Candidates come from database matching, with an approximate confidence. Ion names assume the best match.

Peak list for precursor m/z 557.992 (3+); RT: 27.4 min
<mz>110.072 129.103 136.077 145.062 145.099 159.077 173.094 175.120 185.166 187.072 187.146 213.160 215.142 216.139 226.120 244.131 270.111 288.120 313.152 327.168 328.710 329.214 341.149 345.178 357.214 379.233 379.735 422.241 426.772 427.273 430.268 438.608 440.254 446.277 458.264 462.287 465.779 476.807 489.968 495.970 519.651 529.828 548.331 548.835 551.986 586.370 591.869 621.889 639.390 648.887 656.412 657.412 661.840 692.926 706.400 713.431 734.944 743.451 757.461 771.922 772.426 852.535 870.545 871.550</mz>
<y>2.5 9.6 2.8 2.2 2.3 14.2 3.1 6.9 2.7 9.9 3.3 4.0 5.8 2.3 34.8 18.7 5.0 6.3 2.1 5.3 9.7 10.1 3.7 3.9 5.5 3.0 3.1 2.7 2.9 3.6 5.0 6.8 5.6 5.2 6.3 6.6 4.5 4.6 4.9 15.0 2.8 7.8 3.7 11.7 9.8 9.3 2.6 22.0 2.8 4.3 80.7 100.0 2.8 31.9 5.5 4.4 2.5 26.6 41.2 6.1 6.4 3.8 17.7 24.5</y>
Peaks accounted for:
175.120	y1 +R
465.779	y8++
529.828	y9++ +K
586.370	y10++ +L
621.889	y11++ +A
657.412	y12++ +A
692.926	y13++ +A
462.287	y13+++
743.451	y14++ +T
495.970	y14+++
519.651	y15+++ +A
187.072	b2 +DA
288.120	b3 +T
734.944	y14-NH3++
270.111	b3-H2O
341.149	b4-H2O
159.077	a2
551.986	parent-H2O+++
Ranked matches:
#1 DATAAALKAIQSTVRR: high, 99%
Modified residues: none; Theoretical neutral mass: 1670.9428 Da; Intensity explained: 41%; Bonds covered: 9 of 15; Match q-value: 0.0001; Observed mass: 1670.954 Da; Order taken from the database: A9-R15
Apparently also in the isolation window: GSVLTPLGTLR (2+), giving b2 145.062, b3 244.131, b4 357.214, y4 446.277, b5 458.264, y6 656.412, y7 757.461, y8 870.545

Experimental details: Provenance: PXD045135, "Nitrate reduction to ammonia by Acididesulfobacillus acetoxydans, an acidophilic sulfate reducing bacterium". The origin of the sample is Acididesulfobacillus acetoxydans. Conditions of this sample: strain: DSM 29876; material: cells; medium: anoxic basal medium with glycerol and yeast extract; time: mid-exponential phase; treatment: sulfate as electron acceptor (20 mM sulfate). The proteins were cleaved with trypsin. MS/MS on Orbitrap Exploris 480, fragmentation by HCD.